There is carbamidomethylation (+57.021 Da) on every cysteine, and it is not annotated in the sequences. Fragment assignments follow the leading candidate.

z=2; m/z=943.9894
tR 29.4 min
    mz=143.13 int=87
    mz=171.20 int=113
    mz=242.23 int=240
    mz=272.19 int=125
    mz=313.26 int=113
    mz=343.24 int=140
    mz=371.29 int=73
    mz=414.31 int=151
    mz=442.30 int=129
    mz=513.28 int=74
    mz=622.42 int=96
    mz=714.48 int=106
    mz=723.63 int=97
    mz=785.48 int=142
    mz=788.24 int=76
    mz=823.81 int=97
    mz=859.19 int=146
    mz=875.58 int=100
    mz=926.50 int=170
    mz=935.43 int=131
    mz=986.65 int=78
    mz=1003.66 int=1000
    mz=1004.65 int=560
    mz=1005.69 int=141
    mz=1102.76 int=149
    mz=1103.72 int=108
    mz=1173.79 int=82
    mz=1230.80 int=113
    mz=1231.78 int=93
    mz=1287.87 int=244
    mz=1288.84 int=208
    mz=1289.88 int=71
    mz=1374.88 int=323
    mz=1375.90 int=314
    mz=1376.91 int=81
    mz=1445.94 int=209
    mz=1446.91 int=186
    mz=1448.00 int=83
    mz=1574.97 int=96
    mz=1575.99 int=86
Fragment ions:
* 622.42 = y6
* 1003.66 = y9 +PQR
* 1102.76 = y10 +V
* 1173.79 = y11 +A
* 1230.80 = y12 +G
* 1287.87 = y13 +G
* 1374.88 = y14 +S
* 1445.94 = y15 +A
* 723.63 = y15++
* 1574.97 = y16 +E
* 788.24 = y16++
* 823.81 = y17++ +A
* 859.19 = y18++ +A
* 171.20 = b2 +VA
* 242.23 = b3 +A
* 313.26 = b4 +A
* 442.30 = b5 +E
* 513.28 = b6 +A
* 714.48 = b9 +SGG
* 785.48 = b10 +A
* 986.65 = y9-NH3
* 143.13 = a2
* 414.31 = a5
* 935.43 = precursor-H2O++
* 1004.65 = y9 isotope
* 1103.72 = y10 isotope
* 1231.78 = y12 isotope
* 1288.84 = y13 isotope
* 1375.90 = y14 isotope
* 1446.91 = y15 isotope
* 1575.99 = y16 isotope
ID: VAAAEASGGAVPQRPSGFSK (99%)
Modified residues: none; Intensity explained: 85%; Neutral mass: 1885.964 Da

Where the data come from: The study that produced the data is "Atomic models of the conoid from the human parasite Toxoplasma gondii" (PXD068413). Origin (species): Toxoplasma gondii. The peptides come from proteins digested with trypsin. Instrument = Orbitrap Eclipse. Fragment tolerance: 0.5 m/z.